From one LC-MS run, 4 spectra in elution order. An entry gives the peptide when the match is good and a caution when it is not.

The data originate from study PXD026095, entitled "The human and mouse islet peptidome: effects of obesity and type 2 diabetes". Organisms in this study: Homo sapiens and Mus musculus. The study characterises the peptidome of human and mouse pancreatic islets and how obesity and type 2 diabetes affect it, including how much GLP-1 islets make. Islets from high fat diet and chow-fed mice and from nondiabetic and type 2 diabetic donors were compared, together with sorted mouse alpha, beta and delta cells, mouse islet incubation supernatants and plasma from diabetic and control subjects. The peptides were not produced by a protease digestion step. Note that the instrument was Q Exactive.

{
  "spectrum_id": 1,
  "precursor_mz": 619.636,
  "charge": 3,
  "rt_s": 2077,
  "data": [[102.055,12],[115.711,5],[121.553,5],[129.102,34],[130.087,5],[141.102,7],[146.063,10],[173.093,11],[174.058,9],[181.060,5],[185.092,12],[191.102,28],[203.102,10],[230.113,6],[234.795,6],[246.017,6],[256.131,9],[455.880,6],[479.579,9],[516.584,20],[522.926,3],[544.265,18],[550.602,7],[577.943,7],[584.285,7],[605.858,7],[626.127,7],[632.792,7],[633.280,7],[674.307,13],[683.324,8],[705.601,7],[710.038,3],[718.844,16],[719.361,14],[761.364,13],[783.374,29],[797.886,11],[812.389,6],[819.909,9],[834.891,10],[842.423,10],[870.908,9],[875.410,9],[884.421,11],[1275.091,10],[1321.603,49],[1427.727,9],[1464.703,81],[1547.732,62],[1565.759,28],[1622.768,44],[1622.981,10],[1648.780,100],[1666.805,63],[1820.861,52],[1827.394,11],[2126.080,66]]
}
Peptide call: (ac)-MEEPQRARSHTVTTTA
How sure: 0.90
Not ruled out: none close
Fragment matches:
* 1648.780 = b(14)-H2O
* 1464.703 = b(12)
* 1666.805 = b(14)
* 1547.732 = b(13)-H2O
* 783.374 = b(13)++
* 191.102 = y(2)
* 1565.759 = b(13)
* 674.307 = b(11)-H2O++
* 185.092 = internal TT-H2O
* 102.055 = imm(E)
* 173.093 = y(2)-H2O
* 884.421 = b(15)++
* 146.063 = a(1)
* 203.102 = internal TT
* 842.423 = y(15)++
* 174.058 = b(1)
* 875.410 = b(15)-H2O++
* 683.324 = b(11)++
* 632.792 = b(10)++

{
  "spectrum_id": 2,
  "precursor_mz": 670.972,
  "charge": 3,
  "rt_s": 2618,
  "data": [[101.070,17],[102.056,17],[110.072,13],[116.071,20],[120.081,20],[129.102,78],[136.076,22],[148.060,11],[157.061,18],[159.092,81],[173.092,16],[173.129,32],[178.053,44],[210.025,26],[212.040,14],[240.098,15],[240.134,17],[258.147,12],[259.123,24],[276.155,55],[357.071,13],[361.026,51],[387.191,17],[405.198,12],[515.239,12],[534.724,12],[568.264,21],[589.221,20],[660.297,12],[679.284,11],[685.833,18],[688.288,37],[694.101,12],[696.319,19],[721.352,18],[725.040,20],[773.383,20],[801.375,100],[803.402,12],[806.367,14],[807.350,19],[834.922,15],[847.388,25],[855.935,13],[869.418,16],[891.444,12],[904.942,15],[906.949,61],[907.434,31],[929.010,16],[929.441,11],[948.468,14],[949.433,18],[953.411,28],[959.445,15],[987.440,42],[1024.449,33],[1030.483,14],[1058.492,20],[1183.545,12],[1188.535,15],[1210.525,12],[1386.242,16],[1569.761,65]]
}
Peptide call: SDDDRVIWAEQQYEKE
How sure: 0.99
Not ruled out: none close
Fragment matches:
* 801.375 = b(7)
* 159.092 = imm(W)
* 276.155 = y(2)
* 987.440 = b(8)
* 688.288 = b(6)
* 1024.449 = y(8)
* 953.411 = y(7)
* 136.076 = imm(Y)
* 568.264 = y(4)
* 773.383 = a(7)
* 589.221 = b(5)
* 1058.492 = b(9)
* 807.350 = y(6)-NH3
* 696.319 = y(5)
* 102.056 = imm(E)
* 387.191 = y(3)-H2O
* 101.070 = imm(Q)
* 806.367 = y(6)-H2O
* 1210.525 = y(9)
* 660.297 = a(6)
* 258.147 = y(2)-H2O
* 405.198 = y(3)
* 148.060 = y(1)
* 679.284 = y(5)-NH3

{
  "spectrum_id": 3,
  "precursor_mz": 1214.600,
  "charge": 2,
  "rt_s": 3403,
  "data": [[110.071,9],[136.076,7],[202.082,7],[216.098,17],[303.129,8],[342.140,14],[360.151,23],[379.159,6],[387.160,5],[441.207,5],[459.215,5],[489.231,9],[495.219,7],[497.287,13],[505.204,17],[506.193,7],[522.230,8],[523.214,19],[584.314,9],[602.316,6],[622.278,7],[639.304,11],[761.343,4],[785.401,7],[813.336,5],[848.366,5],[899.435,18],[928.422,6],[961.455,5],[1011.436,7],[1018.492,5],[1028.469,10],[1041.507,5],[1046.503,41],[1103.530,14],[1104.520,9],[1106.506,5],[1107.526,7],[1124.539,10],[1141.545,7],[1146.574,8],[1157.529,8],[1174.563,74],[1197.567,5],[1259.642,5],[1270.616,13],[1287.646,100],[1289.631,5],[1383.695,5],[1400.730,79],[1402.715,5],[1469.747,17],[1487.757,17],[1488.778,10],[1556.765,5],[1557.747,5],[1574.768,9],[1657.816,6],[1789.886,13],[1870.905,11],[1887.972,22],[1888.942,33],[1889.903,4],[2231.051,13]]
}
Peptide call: FLVHSSNNFGAILSSTNVGSNTY-(amid)
How sure: 0.99
Not ruled out: none close
Fragment matches:
* 1287.646 = b(12)
* 1400.730 = b(13)
* 1174.563 = b(11)
* 1046.503 = b(9)
* 1888.942 = b(18)
* 360.151 = internal GSNT
* 523.214 = y(5)-NH3
* 899.435 = b(8)
* 1469.747 = b(14)-H2O
* 1487.757 = b(14)
* 216.098 = internal TN
* 1103.530 = b(10)
* 497.287 = b(4)
* 1270.616 = b(12)-NH3
* 2231.051 = b(22)-NH3
* 1789.886 = b(17)
* 639.304 = y(6)
* 1028.469 = y(10)
* 1124.539 = b(22)++
* 584.314 = b(5)
* 1574.768 = b(15)
* 110.071 = imm(H)
* 303.129 = internal STN
* 522.230 = y(5)-H2O
* 1157.529 = b(11)-NH3
* 1146.574 = a(11)
* 1011.436 = y(10)-NH3
* 785.401 = b(7)
* 202.082 = internal SN
* 622.278 = y(6)-NH3
* 136.076 = imm(Y)
* 1141.545 = y(11)
* 379.159 = y(3)-NH3
* 1657.816 = b(16)-H2O
* 1259.642 = a(12)
* 1557.747 = b(15)-NH3
* 1383.695 = b(13)-NH3
* 1556.765 = b(15)-H2O

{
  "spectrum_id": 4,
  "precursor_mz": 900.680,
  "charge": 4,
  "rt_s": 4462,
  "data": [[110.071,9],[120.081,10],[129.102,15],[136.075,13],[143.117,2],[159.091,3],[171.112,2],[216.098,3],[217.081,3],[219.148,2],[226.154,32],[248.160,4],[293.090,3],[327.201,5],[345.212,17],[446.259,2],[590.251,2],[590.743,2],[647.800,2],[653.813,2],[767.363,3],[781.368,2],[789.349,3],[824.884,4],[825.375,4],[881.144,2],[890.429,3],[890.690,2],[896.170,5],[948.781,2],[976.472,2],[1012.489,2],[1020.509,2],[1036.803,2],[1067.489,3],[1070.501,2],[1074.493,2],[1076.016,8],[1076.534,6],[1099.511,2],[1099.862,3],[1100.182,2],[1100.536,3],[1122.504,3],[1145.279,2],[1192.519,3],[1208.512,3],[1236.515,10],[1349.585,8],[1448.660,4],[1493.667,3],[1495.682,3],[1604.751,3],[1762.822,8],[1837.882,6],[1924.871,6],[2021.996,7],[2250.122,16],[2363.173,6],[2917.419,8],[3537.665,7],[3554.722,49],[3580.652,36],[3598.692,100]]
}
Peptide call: no reliable match